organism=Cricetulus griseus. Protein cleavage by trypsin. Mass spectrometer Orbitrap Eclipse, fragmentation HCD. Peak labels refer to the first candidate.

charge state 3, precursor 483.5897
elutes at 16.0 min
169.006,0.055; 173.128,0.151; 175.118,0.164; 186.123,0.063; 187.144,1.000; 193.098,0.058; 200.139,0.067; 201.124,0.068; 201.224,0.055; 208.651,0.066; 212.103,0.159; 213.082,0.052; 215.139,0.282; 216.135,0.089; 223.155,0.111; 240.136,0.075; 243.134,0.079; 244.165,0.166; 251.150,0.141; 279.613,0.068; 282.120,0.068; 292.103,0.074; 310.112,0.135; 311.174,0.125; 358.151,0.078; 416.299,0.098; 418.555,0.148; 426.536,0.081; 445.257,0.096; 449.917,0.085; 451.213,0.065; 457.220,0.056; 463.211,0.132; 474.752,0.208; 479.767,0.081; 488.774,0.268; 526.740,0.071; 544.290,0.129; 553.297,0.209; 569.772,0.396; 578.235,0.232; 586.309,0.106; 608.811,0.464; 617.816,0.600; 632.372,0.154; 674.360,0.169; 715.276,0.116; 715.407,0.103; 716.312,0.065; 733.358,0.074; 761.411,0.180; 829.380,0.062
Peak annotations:
- 175.118: y1
- 187.144: a2
- 200.139: y3-NH3^2+
- 208.651: y3^2+
- 215.139: b2
- 216.135: internal SK
- 243.134: internal LE
- 416.299: y3
- 445.257: y7^2+
- 451.213: b8-NH3^2+
- 479.767: y8-H2O^2+
- 488.774: y8^2+
- 544.290: y9-H2O^2+
- 553.297: y9^2+
- 608.811: y10-H2O^2+
- 617.816: y10^2+
- 632.372: y5
- 674.360: y11^2+
- 761.411: y6
Ranking:
1. TLEESKETDIKR (confidence 99%)
Mods: none | Molecular formula: C60H105N17O24 | Theoretical neutral mass: 1447.7518 Da | Precursor error: -3.1 ppm | Matched intensity: 54% | Bonds covered: 9 of 11 | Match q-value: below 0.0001 | Precursor neutral mass: 1447.747 Da